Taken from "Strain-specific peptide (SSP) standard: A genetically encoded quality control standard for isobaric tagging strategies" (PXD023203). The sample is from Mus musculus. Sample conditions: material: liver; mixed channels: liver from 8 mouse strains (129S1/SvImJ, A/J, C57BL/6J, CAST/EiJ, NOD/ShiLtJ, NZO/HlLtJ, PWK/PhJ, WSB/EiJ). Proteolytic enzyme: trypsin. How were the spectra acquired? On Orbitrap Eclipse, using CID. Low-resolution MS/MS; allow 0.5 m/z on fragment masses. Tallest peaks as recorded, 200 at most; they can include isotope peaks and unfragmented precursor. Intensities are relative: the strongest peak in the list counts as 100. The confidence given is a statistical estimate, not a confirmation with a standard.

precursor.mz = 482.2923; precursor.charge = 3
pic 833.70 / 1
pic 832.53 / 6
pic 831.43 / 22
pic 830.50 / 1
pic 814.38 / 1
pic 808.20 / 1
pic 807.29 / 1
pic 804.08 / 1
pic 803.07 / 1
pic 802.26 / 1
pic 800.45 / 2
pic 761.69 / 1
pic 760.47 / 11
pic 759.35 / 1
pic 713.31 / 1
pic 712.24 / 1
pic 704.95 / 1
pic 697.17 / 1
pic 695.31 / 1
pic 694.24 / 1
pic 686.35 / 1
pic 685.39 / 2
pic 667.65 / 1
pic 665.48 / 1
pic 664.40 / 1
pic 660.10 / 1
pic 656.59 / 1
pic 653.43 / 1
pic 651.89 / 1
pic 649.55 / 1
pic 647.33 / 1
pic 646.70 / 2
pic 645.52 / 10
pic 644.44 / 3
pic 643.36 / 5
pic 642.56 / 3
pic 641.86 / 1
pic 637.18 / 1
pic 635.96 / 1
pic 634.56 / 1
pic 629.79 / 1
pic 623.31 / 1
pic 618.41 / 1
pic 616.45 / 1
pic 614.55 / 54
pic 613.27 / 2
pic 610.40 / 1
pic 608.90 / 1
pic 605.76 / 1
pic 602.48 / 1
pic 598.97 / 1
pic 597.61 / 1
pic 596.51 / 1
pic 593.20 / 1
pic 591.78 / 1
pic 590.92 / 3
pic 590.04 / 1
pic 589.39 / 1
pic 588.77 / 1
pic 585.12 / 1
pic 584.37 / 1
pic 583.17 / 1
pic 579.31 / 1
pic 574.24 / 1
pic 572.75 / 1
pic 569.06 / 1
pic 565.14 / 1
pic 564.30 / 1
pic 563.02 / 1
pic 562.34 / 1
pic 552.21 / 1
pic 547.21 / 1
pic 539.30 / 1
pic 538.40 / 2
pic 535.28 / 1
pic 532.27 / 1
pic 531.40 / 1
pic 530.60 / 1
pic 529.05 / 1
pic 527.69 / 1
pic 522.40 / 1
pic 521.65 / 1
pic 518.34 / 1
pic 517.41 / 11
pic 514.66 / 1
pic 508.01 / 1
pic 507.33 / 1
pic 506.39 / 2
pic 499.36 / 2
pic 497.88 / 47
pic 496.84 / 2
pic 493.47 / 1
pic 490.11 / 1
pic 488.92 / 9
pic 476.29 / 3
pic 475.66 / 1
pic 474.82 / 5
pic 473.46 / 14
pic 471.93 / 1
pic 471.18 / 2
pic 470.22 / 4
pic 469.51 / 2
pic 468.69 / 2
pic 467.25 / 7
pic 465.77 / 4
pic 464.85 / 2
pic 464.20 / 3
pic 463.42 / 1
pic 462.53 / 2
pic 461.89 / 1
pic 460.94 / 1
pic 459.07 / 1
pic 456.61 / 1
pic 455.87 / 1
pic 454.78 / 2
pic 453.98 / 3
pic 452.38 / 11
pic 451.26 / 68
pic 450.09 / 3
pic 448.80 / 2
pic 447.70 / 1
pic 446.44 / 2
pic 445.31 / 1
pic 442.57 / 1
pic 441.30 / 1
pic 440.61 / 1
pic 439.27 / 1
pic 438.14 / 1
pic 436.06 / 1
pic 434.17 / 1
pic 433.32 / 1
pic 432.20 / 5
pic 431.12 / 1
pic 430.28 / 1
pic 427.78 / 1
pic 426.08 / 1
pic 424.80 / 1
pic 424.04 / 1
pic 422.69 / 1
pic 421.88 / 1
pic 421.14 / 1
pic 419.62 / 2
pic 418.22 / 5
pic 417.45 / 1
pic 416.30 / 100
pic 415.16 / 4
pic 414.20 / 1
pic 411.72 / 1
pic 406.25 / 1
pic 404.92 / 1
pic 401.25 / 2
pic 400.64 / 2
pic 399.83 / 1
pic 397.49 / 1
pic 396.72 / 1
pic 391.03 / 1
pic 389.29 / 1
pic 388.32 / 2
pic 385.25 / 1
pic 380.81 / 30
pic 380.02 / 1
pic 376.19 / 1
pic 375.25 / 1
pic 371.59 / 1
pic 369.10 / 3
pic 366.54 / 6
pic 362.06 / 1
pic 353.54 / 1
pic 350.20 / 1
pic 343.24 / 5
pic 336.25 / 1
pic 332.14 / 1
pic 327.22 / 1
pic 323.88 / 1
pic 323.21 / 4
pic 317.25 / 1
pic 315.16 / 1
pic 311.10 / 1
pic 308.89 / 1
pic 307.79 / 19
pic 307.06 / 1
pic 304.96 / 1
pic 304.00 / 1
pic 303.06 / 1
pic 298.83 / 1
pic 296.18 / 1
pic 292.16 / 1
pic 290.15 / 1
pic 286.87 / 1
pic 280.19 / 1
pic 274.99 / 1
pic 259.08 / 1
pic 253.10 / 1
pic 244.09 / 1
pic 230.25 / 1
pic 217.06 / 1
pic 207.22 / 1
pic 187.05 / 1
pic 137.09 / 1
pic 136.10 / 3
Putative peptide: (+304.21)-IVQDAYK(+304.21) (very high)
PTMs: a TMTpro tag on the N-terminus and a TMTpro tag on K7; Chemical formula: C54[13C]14H111N11[15N]4O18; Share of listed intensity explained: 64%; Backbone bonds with an ion: 6 of 6; Measured neutral mass: 1443.855 Da
Marked peaks: 136.10 imm. Y, 307.79 y2^2, 380.81 b4^2, 416.30 b5^2, 418.22 b1, 451.26 y1, 452.38 y1+i, 464.85 y5^2, 488.92 b6-18^2, 497.88 b6^2, 499.36 b2-18, 517.41 b2, 518.34 b2+i, 614.55 y2, 645.52 b3, 646.70 b3+i, 685.39 y3, 760.47 b4, 800.45 y4, 831.43 b5, 832.53 b5+i